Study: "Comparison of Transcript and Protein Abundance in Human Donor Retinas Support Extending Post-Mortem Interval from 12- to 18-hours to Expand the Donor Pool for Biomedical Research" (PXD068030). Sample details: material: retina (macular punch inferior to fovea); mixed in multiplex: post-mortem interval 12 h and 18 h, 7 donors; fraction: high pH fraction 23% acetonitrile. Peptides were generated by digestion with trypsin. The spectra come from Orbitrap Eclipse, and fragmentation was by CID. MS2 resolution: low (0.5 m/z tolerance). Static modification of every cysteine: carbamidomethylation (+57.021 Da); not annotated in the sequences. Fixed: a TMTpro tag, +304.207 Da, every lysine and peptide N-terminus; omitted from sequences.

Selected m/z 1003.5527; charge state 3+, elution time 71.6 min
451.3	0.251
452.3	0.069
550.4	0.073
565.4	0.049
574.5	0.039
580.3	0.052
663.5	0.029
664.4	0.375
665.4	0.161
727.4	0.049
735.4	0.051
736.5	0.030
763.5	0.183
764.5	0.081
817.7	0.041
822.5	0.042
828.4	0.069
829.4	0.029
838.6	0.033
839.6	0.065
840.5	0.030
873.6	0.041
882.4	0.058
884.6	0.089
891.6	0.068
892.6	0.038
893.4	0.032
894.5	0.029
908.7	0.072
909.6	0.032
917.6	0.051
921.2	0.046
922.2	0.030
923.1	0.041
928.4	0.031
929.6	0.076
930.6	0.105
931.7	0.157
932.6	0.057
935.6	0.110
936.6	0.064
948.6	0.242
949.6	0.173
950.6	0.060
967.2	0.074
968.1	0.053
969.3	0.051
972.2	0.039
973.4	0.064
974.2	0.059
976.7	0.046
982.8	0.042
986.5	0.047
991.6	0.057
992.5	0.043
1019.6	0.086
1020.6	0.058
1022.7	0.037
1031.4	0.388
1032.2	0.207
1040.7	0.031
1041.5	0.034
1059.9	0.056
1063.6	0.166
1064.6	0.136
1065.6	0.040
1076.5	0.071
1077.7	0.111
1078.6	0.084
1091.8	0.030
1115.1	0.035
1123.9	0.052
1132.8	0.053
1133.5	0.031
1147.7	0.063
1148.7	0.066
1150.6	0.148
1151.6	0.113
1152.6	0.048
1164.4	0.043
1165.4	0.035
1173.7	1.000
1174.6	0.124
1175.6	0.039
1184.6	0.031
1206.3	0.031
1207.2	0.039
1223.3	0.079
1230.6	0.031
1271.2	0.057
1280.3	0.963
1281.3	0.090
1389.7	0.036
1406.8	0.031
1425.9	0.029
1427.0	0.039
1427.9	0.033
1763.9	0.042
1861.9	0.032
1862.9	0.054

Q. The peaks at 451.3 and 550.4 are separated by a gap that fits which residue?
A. Here the gap is 99.1, a match for valine (V) with its residue mass of 99.1.

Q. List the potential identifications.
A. TTDLSIQSPSADLEVQAGQVNVK
How sure: 0.99

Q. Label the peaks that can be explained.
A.
451.3  y1
452.3  y1 13C
550.4  y2
664.4  y3
665.4  y3 13C
735.4  b4
736.5  b4 13C
763.5  y4
764.5  y4 13C
822.5  b5
891.6  y5
892.6  y5 13C
931.7  b15^2
935.6  b6
936.6  b6 13C
948.6  y6
949.6  y6 13C
1019.6  y7
1020.6  y7 13C
1031.4  b17^2
1063.6  b7
1064.6  b7 13C
1147.7  y8
1150.6  b8
1151.6  b8 13C
1861.9  b15

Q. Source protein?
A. Protein AHNAK2 (AHNAK2, Q8IVF2), residues 1703 to 1725.

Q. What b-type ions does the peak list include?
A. b4, b5, b6, b7, b8, b15 and b17.

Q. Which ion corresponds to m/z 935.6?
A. The ion b6 gives the peak at m/z 935.6; it corresponds to the first 6 residues (TTDLSI), charge 1+.